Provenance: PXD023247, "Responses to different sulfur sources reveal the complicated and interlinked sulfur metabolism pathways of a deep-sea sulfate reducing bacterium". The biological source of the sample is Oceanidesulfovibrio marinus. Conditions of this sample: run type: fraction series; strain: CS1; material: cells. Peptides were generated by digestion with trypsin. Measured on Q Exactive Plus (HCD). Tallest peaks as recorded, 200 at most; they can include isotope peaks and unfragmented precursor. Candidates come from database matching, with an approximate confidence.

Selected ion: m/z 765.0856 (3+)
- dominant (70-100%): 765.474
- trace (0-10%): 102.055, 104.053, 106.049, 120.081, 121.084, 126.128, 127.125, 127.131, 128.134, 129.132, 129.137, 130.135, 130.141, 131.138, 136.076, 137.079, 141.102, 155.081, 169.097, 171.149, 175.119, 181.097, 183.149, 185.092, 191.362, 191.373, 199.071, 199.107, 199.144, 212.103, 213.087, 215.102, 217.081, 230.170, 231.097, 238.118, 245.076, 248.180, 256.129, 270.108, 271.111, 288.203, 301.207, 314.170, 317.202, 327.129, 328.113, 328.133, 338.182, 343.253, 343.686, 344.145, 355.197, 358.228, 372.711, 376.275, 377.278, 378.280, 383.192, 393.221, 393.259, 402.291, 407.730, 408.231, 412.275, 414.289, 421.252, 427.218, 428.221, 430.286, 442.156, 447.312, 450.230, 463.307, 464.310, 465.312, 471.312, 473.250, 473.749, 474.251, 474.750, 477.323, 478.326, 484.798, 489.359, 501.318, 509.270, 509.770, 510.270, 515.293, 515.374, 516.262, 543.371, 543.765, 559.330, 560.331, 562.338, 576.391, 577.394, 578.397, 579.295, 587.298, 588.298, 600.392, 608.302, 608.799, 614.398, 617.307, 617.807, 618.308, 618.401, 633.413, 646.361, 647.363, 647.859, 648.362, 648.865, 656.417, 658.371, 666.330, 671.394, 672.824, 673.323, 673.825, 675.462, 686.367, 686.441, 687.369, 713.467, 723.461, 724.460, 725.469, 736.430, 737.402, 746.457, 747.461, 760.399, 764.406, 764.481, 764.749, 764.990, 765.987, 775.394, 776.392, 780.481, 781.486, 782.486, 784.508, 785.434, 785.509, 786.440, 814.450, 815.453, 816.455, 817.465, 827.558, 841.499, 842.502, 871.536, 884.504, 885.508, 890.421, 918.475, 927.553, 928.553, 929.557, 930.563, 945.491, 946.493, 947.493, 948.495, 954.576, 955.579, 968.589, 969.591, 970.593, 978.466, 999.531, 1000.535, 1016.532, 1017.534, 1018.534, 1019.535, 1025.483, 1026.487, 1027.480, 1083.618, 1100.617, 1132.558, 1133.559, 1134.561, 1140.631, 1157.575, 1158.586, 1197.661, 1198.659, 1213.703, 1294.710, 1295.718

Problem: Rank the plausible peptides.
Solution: [TMT6plex]-NGDAVVVDPGGDPSAVLNVLR
Conf.: 0.99
Lower-ranked matches: n/a

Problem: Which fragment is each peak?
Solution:
126.128	reporter
127.125	reporter
127.131	reporter
128.134	reporter
129.132	reporter
129.137	reporter
130.135	reporter
130.141	reporter
131.138	reporter
175.119	y1
212.103	int PGG
230.170	cleaved tag
238.118	int PSA-H2O
256.129	int PSA
270.108	int DPG
271.111	int DPG 13C
288.203	y2
314.170	int VVD
327.129	int DPGG
328.133	int DPGG 13C
355.197	int PSAV
484.798	y9 2+
501.318	y4
516.262	b3
587.298	b4
588.298	b4 13C
614.398	y5
647.859	y13 2+
648.362	y13 2+ 13C
648.865	y13 2+ 13C2
658.371	a5
686.367	b5
687.369	b5 13C
713.467	y6
784.508	y7
785.434	b6
785.509	y7 13C
786.440	b6 13C
871.536	y8
884.504	b7
885.508	b7 13C
968.589	y9
969.591	y9 13C
970.593	y9 13C2
999.531	b8
1000.535	b8 13C
1083.618	y10
1140.631	y11
1197.661	y12
1198.659	y12 13C
1294.710	y13
1295.718	y13 13C

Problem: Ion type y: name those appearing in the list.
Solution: y1, y2, y4, y5, y6, y7, y8, y9, y10, y11, y12 and y13.

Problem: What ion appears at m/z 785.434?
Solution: That peak, m/z 785.434, is b6: the first 6 residues (NGDAVV), charge 1+.

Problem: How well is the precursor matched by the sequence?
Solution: A theoretical m/z of 765.0832 puts the error at +3.2 ppm.

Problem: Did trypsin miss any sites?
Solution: No missed sites.